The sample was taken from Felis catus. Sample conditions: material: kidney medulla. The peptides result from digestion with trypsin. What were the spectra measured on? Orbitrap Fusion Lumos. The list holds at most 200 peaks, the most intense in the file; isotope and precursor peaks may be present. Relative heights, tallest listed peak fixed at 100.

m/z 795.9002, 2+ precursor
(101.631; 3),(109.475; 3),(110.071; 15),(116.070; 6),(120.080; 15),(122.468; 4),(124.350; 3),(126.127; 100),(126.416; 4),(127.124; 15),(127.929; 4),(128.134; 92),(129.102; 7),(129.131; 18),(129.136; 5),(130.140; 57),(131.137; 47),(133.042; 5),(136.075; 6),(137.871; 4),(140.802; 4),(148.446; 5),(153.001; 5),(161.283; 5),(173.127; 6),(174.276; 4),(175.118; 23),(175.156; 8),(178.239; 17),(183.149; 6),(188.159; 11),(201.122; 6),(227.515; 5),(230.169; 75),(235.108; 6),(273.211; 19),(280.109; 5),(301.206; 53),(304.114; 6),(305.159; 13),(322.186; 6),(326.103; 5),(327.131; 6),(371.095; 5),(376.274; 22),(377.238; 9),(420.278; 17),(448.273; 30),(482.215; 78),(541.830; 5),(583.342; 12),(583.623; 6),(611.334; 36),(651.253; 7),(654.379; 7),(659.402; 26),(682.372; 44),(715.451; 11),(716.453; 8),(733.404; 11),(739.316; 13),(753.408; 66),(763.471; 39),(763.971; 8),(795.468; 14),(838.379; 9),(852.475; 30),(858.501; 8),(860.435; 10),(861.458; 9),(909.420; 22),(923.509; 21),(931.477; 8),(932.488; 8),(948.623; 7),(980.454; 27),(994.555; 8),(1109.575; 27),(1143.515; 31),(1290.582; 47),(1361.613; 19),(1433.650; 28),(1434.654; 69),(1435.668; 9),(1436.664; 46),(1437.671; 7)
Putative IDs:
  (+229.16)-AFYAAVAADC(+57.02)FR: 99%
Mods: a TMT 6/10/11-plex tag on the N-terminus and carbamidomethylation on C10; Molecular formula: C70[13C]4H108N17[15N]O19S; Precursor error: -0.3 ppm; Explained intensity: 66%; Bond coverage: 11 of 11; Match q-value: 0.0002; Protein: Solute carrier family 12 member 1 (SLC12A1, A0ABI7XXG8); Species: Felis catus; Observed mass: 1589.786 Da; Order taken from the database: none
Peaks accounted for:
mz,ion
120.080,imm. F
126.127,reporter ion
127.124,reporter ion
128.134,reporter ion
129.131,reporter ion
129.136,reporter ion
130.140,reporter ion
131.137,reporter ion
133.042,imm. C(cam)
136.075,imm. Y
175.118,y1
230.169,intact tag
235.108,internal YA
273.211,a1
301.206,b1
305.159,y2-NH3
322.186,y2
420.278,a2
448.273,b2
482.215,y3
583.342,a3
611.334,b3
651.253,y5-NH3
654.379,a4
682.372,b4
739.316,y6
753.408,b5
838.379,y7
852.475,b6
909.420,y8
923.509,b7
980.454,y9
994.555,b8
1109.575,b9
1143.515,y10
1290.582,y11